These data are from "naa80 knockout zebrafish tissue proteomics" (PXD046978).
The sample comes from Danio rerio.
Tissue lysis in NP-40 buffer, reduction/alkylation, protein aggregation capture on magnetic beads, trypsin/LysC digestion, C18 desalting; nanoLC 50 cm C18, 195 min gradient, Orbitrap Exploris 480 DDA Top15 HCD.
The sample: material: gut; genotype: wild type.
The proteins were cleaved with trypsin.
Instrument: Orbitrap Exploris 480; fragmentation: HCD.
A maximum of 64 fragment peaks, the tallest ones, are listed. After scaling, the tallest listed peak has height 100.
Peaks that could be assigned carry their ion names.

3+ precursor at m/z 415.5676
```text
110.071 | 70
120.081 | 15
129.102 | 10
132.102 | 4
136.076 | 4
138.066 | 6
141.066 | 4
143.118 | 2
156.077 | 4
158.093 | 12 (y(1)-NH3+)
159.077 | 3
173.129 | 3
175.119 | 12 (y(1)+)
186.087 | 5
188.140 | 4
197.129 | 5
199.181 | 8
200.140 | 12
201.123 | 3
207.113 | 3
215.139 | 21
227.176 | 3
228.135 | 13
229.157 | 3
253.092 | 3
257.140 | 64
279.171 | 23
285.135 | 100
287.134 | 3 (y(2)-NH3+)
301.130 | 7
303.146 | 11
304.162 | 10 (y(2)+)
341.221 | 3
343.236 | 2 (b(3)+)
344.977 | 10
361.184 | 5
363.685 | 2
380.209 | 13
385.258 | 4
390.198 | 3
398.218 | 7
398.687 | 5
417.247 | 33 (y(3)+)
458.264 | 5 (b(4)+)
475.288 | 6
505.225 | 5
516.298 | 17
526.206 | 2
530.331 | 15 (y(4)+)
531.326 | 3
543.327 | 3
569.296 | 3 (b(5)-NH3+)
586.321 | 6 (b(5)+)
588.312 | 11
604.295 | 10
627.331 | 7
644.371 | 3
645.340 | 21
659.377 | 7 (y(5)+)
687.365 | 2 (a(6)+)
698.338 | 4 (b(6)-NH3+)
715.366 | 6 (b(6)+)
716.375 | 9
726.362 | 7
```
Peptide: KITDQEIIER (high, 99%)
Modified residues: none
Molecular formula: C53H93N15O19
Precursor mass error: +3.0 ppm
Cleavages seen: 7 of 9
Protein match: Peroxisomal bifunctional enzyme (ehhadh, Q6NYL3)
Residues: 608-617
Species: Danio rerio
Order not fixed by the main ion series: K1-T3